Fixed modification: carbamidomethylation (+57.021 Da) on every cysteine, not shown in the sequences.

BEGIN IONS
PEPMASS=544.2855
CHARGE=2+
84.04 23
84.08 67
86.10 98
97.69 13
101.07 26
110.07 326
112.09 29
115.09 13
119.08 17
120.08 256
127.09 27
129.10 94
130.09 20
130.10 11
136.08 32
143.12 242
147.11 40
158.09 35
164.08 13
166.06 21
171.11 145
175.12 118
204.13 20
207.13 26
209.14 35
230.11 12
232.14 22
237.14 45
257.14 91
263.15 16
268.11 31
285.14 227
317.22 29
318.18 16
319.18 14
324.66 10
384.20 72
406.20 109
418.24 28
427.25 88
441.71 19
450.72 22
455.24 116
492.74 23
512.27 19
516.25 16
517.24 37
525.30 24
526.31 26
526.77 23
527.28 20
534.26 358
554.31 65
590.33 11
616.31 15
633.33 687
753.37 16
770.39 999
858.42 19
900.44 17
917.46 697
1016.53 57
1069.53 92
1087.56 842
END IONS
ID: AVFHVQSSGR, 99%
Chemical formula: C47H74N16O14 | Precursor error: -0.5 ppm | Explained intensity: 87% | Measured neutral mass: 1086.556 Da
Interpreted peaks:
84.04 Imm-Q-NH3
101.07 Imm-Q
110.07 Imm-H
112.09 Imm-R-NH3
120.08 Imm-F
143.12 a2
158.09 y1-NH3
171.11 b2
175.12 y1
209.14 int HV-CO
232.14 y2
237.14 int HV
257.14 int FH-CO
285.14 int FH
318.18 b3
319.18 y3
384.20 int VFH
406.20 y4
427.25 a4
450.72 y8-NH3²⁺
455.24 b4
516.25 y5-H2O
517.24 y5-NH3
526.31 a5
534.26 y5
554.31 b5
616.31 y6-NH3
633.33 y6
753.37 y7-NH3
770.39 y7
900.44 y8-NH3
917.46 y8
1016.53 y9
1087.56 prec

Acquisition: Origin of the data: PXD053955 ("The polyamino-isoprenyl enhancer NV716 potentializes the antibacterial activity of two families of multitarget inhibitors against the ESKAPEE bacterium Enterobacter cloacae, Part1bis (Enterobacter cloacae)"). This sample is of Enterobacter cloacae origin. Peptides were produced with trypsin as the protease. Analysis was carried out on Q Exactive Plus. Note that fragments of known charge are reported as if singly charged.